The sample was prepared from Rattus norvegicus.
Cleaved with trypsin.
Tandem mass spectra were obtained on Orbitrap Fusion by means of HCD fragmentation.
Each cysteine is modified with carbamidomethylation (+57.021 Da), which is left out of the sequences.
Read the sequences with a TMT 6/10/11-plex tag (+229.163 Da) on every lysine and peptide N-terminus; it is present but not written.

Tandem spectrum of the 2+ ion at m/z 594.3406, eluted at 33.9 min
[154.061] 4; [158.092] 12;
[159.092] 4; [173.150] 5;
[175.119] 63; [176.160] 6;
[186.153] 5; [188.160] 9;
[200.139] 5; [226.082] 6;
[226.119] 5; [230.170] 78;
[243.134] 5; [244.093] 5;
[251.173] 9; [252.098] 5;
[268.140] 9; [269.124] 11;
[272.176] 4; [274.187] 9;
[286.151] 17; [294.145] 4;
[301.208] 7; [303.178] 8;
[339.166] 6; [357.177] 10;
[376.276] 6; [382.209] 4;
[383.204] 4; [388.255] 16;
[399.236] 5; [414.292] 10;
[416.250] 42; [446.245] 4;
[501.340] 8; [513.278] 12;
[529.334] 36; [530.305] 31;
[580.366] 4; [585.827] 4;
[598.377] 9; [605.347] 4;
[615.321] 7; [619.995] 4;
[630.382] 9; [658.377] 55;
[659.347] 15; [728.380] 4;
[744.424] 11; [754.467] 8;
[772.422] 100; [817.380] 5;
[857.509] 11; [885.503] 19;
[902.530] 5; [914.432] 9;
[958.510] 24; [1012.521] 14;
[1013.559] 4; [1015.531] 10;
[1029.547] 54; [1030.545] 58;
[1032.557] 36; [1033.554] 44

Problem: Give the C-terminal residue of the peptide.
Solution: Arginine, R.

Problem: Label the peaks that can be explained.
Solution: y1 +R = 175.12, y2 +Q = 303.18, y4 +NL = 530.31, y5 +E = 659.35, b1 +W = 416.25, b2 +I = 529.33, b3 +E = 658.38, b4 +N = 772.42, b5 +L = 885.50, b6 +Q = 1013.56, y1-17 = 158.09, y2-17 = 286.15, y3-17 = 399.24, y4-17 = 513.28, a1 = 388.26, a2 = 501.34, a3 = 630.38, a4 = 744.42, a5 = 857.51, precursor-17^2+ = 585.83, int. EN-18 = 226.08, int. IE = 243.13, int. EN = 244.09, int. IEN-18 = 339.17, int. IEN = 357.18, immonium W = 159.09, tag ion = 230.17

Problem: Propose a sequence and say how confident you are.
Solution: WIENLQR (prob. 0.99)
Another precursor seems to contribute: ALPSVGLPSDQSPQR (3+, m/z 594.33): b2 = 414.29, b4 = 598.38, y5 = 615.32, b6 = 754.47, y7 = 817.38, y8 = 914.43